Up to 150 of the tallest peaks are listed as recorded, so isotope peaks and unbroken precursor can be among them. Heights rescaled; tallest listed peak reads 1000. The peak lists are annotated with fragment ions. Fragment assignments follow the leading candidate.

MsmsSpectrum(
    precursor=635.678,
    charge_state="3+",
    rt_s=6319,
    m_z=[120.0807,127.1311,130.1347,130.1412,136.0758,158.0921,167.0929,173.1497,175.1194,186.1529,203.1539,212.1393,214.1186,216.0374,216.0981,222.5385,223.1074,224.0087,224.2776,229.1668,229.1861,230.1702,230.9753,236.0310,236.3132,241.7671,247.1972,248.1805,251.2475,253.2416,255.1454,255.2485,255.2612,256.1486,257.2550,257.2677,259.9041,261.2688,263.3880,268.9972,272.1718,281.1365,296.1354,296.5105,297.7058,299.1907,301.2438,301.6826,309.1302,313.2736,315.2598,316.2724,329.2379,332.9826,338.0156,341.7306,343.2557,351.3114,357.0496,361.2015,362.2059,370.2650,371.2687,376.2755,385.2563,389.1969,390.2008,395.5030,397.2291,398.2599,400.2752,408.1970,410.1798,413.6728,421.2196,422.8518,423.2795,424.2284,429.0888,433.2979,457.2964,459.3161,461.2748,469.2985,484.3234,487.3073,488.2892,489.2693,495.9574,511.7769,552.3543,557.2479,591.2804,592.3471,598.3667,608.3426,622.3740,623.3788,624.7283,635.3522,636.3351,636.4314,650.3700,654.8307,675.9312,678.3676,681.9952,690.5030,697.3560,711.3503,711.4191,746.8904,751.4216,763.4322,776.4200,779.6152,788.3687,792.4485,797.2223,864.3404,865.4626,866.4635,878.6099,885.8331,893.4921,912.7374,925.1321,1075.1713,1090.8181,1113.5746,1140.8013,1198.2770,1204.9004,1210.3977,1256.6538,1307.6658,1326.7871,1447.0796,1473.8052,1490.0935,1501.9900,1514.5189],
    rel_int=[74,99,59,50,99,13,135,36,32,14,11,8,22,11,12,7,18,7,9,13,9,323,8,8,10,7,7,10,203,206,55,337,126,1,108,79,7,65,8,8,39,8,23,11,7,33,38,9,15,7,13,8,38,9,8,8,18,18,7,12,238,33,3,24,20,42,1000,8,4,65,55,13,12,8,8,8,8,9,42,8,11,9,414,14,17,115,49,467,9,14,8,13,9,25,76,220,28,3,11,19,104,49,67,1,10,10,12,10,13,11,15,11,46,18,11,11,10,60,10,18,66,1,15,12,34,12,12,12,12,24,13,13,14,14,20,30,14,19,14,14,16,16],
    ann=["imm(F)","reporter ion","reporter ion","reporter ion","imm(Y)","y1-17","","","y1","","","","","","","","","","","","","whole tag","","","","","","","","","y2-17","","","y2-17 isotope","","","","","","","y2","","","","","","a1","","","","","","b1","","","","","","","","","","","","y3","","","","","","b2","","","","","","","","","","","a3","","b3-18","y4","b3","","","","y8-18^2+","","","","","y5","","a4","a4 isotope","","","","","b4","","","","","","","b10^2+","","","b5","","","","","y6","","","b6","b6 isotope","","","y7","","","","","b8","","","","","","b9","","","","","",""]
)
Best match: (+229.16)-VASYTNFTH(+57.02)NVLPR (strong)
Mods: a TMT 6/10/11-plex tag on the N-terminus and carbamidomethylation on H9; Elemental formula: C83[13C]4H134N23[15N]O24; Theoretical neutral mass: 1904.0107 Da; Share of listed intensity explained: 24%; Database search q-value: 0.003; Observed mass: 1904.012 Da

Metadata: Derived from Cyprinodon variegatus. Conditions of this sample: run type: fraction series; material: liver; sex: male; TMT mix: 5 ethinyl estradiol 100 ng/L pools and 5 solvent control (DMSO) pools; time: 7 days exposure. Enzymatic digestion was performed using trypsin. Run on LTQ Orbitrap Elite.